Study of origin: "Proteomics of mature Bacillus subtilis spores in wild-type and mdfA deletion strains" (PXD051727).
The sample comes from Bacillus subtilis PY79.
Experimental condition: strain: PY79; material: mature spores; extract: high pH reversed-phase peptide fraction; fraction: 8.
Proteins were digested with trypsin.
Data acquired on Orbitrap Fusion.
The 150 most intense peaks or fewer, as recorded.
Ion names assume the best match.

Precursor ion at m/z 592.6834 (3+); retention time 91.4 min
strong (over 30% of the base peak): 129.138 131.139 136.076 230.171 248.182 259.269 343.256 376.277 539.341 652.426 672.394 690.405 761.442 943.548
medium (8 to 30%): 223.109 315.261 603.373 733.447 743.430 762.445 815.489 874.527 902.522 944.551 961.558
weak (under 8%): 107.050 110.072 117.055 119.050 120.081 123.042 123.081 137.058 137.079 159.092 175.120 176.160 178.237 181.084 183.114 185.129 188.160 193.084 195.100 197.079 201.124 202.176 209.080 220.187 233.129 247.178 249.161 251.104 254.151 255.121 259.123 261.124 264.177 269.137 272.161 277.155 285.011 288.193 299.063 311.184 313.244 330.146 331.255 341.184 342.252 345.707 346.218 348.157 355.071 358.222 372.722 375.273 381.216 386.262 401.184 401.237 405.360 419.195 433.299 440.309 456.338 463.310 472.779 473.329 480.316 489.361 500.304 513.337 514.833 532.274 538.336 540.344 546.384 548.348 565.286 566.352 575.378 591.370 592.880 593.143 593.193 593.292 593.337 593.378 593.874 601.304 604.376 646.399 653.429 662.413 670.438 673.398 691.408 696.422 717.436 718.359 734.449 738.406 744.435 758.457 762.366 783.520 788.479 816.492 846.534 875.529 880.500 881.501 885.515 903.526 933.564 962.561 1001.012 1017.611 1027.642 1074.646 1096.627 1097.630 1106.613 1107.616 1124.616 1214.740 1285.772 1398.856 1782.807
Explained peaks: 129.138 -> reporter ion; 131.139 -> reporter ion; 136.076 -> Y immonium; 137.079 -> Y immonium iso1; 183.114 -> internal LS-H2O; 185.129 -> internal AL; 201.124 -> internal LS; 223.109 -> internal YS-CO; 230.171 -> whole tag; 233.129 -> internal PY-CO; 249.161 -> internal YL-CO; 251.104 -> internal YS; 254.151 -> internal SAL-H2O; 261.124 -> internal PY; 272.161 -> internal SAL; 277.155 -> internal YL; 315.261 -> a1; 330.146 -> internal PYS-H2O; 343.256 -> b1; 348.157 -> internal PYS; 376.277 -> y1; 419.195 -> internal PYSA; 440.309 -> b2; 539.341 -> y2; 540.344 -> y2 iso1; 575.378 -> a3; 603.373 -> b3; 604.376 -> b3 iso1; 652.426 -> y3; 653.429 -> y3 iso1; 662.413 -> a4; 672.394 -> b4-H2O; 673.398 -> b4-H2O iso1; 690.405 -> b4; 691.408 -> b4 iso1; 733.447 -> a5; 734.449 -> a5 iso1; 743.430 -> b5-H2O; 744.435 -> b5-H2O iso1; 761.442 -> b5; 762.445 -> b5 iso1; 815.489 -> y4; 816.492 -> y4 iso1; 846.534 -> a6; 874.527 -> b6; 875.529 -> b6 iso1; 902.522 -> y5; 903.526 -> y5 iso1; 933.564 -> a7; 943.548 -> b7-H2O; 944.551 -> b7-H2O iso1; 961.558 -> b7; 962.561 -> b7 iso1; 1096.627 -> a8; 1097.630 -> a8 iso1; 1106.613 -> b8-H2O; 1107.616 -> b8-H2O iso1; 1124.616 -> b8
Peptide: [TMT6plex]-IPYSALSYLYK[TMT6plex]
Reliability: very high, 99%
PTMs: a TMT 6/10/11-plex tag on the N-terminus and a TMT 6/10/11-plex tag on K11
Monoisotopic mass: 1775.0275 Da
Precursor error: +0.5 ppm
Bond coverage: 10 of 10
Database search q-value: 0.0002
Protein's organism: Bacillus subtilis
Order not shown by the fragments: none